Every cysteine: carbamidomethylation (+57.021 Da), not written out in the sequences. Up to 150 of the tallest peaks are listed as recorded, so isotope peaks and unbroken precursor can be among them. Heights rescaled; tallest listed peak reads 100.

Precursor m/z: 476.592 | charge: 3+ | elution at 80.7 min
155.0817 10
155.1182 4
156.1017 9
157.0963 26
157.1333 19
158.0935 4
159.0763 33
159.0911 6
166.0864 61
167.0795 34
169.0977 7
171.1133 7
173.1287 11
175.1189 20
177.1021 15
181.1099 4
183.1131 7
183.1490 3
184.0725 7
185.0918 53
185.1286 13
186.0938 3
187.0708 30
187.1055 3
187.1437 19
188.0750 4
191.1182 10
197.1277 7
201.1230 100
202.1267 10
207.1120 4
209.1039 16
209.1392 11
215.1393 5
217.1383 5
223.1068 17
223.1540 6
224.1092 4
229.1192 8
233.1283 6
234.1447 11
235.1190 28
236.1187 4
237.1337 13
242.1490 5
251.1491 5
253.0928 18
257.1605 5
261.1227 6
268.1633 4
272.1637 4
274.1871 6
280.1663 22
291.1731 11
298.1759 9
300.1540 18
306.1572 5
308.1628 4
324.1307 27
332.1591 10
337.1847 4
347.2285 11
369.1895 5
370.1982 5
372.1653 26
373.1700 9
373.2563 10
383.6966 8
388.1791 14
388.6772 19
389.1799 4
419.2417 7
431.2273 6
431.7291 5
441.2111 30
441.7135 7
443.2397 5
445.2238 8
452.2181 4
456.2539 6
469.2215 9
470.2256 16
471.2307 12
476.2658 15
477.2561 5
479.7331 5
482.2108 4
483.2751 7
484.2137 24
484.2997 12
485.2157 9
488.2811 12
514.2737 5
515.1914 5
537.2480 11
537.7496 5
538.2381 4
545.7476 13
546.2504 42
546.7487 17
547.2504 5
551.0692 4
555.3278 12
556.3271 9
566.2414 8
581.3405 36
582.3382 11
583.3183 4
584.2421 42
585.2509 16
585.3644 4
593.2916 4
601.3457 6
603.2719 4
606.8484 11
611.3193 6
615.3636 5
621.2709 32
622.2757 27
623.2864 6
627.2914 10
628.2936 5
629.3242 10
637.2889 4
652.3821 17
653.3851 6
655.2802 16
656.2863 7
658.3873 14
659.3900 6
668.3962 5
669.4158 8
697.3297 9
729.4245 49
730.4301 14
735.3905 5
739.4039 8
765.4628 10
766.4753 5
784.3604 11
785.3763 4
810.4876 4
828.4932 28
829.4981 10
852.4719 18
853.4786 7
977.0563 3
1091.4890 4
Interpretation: DIYAHVAGIDVVR (confidence 0.99)
Chemical formula: C64H102N18O19 | Monoisotopic mass: 1426.7569 Da | Intensity explained: 17% | Cleavages seen: 9 of 12 | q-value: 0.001 | Organism: Cupriavidus metallidurans | Observed mass: 1426.754 Da | Residues whose order the peaks leave open: D1-I2, Y3-A4, G8-I9
Assigned peaks:
y1	175.12
y2	274.19
y3	373.26
y4	488.28
y6	658.39
y7	729.42
y8	828.49
y9++	483.28
b2	229.12
y1-NH3	158.09
y2-NH3	257.16
y8-H2O	810.49
a2	201.12
a2 iso1	202.13
y6 iso1	659.39
y7 iso1	730.43
y8 iso1	829.50

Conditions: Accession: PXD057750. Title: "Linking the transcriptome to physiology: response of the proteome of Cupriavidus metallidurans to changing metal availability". The sample analysed here came from Cupriavidus metallidurans CH34. Recorded for this sample: medium: Tris-buffered mineral salt medium with sodium gluconate. The protein sample was treated with trypsin for digestion. Spectra were recorded on Orbitrap Exploris 480 using HCD fragmentation.